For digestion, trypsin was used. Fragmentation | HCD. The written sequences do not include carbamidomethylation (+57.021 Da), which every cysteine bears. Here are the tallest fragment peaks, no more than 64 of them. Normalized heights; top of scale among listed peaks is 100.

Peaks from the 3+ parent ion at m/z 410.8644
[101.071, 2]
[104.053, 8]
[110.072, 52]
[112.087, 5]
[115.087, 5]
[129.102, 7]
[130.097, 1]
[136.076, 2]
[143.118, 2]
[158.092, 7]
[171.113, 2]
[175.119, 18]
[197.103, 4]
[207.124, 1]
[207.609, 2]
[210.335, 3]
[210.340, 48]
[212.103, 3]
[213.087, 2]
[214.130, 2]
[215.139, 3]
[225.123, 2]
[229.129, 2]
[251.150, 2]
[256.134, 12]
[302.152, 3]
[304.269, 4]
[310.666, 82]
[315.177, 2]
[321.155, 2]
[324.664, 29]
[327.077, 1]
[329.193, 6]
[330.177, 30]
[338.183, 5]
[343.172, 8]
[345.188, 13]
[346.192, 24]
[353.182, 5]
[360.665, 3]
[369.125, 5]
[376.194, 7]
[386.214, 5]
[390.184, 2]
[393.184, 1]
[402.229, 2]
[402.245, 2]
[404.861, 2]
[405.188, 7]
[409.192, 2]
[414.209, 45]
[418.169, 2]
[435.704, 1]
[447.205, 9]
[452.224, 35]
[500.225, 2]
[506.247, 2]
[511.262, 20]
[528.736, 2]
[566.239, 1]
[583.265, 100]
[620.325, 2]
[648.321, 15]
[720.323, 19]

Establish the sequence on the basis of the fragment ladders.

The uncharged mass of the precursor at m/z 410.8644 (3+) is 1229.571 Da.

The y-ion series, read from the C-terminus, with a start of 19.018 (water plus a proton):
y1 175.119: +156.101 = R
y2 338.183: +163.064 = Y
y3 452.224: +114.041 = N
y4 583.265: +131.041 = M
y5 720.323: +137.058 = H
MH+ minus the last y ion: 510.26 = a stretch of undetermined residues

The b ladder begins at 1.007 (a proton) and is read from the N-terminus:
b2 214.130: +213.123 = possibly G + R, or N + V (order not shown)
b3 343.172: +129.042 = E
b4 414.209: +71.037 = A
b5 511.262: +97.053 = P
b6 648.321: +137.059 = H

So far the sequence reads <gap 213.123>EAPHMNYR, with masses in place of the unread parts.

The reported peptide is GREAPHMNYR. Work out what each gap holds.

213.123 = GR (calculated 213.123)
The whole peptide comes to 1229.572 Da, against 1229.571 measured.

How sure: almost certain
Interpreted peaks: 583.265: y4, 110.072: imm. H, 414.209: b4, 452.224: y3, 324.664: b6++, 511.262: b5, 720.323: y5, 175.119: y1, 648.321: b6, 256.134: b5++, 447.205: b8++, 343.172: b3, 104.053: imm. M, 405.188: prec-NH3+++, 158.092: y1-NH3, 338.183: y2, 112.087: imm. R-NH3, 386.214: a4, 197.103: b2-NH3, 360.665: y5++, 620.325: a6, 409.192: y6++, 315.177: a3, 404.861: prec-H2O+++, 500.225: y8-H2O++, 207.609: b4++, 136.076: imm. Y, 528.736: b9++, 390.184: b7++, 321.155: y2-NH3, 214.130: b2, 566.239: y4-NH3